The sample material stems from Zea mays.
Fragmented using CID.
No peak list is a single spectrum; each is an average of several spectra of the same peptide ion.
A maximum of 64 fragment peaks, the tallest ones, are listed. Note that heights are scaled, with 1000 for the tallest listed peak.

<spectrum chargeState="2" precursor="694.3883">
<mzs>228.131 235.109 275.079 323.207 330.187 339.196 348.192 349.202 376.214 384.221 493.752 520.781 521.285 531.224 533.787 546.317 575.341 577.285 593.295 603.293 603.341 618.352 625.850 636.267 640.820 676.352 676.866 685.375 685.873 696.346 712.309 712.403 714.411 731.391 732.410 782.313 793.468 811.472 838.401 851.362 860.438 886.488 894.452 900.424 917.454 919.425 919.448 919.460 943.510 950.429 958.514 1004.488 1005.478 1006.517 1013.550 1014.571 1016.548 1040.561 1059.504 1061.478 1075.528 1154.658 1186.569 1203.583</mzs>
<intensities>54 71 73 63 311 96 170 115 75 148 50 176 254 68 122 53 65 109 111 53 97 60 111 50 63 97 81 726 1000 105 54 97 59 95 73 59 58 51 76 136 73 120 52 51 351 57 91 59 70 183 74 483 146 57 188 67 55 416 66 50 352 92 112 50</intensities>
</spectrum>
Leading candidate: HPIPGPLVGGSAASK, probability 0.99
Modified residues: none
Matched intensity: 40%
Cleavages seen: 7 of 14
Residues the ladder does not order: P2-I3, P6-L7, G9-S11, A12-K15
Fragment assignments: y4 376.214; y7 577.285; y8 676.352; y10 886.488; y11 943.510; y12 1040.561; y12++ 520.781; y14++ 625.850; b7 712.403; b8 811.472; b3-H2O 330.187; b8-H2O 793.468; parent-H2O++ 685.375; parent-NH3++ 685.873; int(PIPGPL) 575.341